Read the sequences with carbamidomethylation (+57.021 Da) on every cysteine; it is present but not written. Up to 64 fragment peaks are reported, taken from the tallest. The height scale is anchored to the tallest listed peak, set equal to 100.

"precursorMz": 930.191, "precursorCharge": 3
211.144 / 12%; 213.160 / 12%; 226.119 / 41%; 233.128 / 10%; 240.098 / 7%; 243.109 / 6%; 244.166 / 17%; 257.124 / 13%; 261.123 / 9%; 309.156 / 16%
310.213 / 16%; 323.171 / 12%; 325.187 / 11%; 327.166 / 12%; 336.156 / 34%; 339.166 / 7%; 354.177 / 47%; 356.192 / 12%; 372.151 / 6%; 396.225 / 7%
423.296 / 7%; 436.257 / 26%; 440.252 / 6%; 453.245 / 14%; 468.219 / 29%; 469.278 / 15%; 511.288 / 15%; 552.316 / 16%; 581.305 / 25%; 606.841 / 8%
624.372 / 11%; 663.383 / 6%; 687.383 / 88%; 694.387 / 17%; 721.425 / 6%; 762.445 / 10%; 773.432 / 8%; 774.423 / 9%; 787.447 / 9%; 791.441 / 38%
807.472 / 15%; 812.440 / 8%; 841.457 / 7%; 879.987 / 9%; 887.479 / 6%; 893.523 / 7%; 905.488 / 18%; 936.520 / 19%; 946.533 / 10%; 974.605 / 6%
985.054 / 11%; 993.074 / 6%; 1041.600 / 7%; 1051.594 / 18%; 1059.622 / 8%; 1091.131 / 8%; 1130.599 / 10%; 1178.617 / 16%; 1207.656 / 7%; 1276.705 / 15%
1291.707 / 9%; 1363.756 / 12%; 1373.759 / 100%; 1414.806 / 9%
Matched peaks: y2 +PK = 244.166, y4 +PQ = 469.278, y7 +WSV = 841.457, y9 +PL = 1051.594, y11 +PQ = 1276.705, y12 +P = 1373.759, y12²⁺ = 687.383, b2 +QQ = 257.124, b3 +V = 356.192, b4 +P = 453.245, b5 +Q = 581.305, b7 +PI = 791.441, b13 = 1414.806, b2-NH3 = 240.098, b3-NH3 = 339.166, b7-H2O = 773.432, int PI = 211.144, int PQ = 226.119, int PQT-H2O = 309.156, int PQP = 323.171, int QVP = 325.187, int PQT = 327.166, int PQPI = 436.257, int IPQT = 440.252, int PQTLA = 511.288, int PQTLAL = 624.372
Assignment: QQVPQPIPQTLALPPQPLWSVPQPK via the M+1 peak (prob. 90%)
Chemical formula: C131H207N33O34
Theoretical neutral mass: 2786.5483 Da
Explained intensity: 55%
Cleavages seen: 11 of 24
Protein: Beta-casein (CSN2, P05814)
Location: 151-175
Observed mass: 2787.551 Da (M+1 peak)

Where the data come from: This one is from Homo sapiens. Experimental condition: material: breast milk. MS2 fragmentation method: HCD.